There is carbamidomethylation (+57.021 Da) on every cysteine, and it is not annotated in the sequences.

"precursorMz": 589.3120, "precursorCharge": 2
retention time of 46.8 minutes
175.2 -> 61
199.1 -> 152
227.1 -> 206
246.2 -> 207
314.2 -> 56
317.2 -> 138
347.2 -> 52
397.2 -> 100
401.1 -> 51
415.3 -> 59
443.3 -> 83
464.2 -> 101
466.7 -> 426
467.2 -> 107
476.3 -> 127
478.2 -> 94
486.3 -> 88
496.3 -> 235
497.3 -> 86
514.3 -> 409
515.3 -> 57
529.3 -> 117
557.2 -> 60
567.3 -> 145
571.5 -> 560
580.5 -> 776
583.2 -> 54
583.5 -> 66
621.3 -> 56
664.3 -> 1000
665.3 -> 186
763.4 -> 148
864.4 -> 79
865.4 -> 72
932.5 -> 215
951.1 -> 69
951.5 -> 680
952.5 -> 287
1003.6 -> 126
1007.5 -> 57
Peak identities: 175.2 y1, 246.2 y2, 317.2 y3, 464.2 y4, 664.3 y6, 763.4 y7, 864.4 y8, 951.5 y9, 476.3 y9²⁺, 227.1 b2, 314.2 b3, 415.3 b4, 514.3 b5, 932.5 b9, 1003.6 b10, 467.2 y9-H2O²⁺, 397.2 b4-H2O, 496.3 b5-H2O, 567.3 b6-H2O, 199.1 a2, 486.3 a5, 580.5 precursor-H2O²⁺, 497.3 b5-H2O 13C, 515.3 b5 13C, 665.3 y6 13C, 952.5 y9 13C
Rank 1: ILSTVAEM[Oxidation]AAR
Confidence: 99%
Cleavages seen: 8 of 10; Protein match: P-type Ca(2+) transporter (AB1Y20_021595, A0AB34JMQ3); Location: 588-598; Residues the ladder does not order: A6-E7

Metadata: In terms of species, the sample is from Prymnesium parvum. Sample conditions: strain: 12B1; material: lyophilized cell pellet; extract: tryptic peptides (urea/SDS lysate). The proteins underwent trypsin digestion. Data were collected with CID fragmentation on Orbitrap Fusion. Fragment tolerance: 0.5 m/z.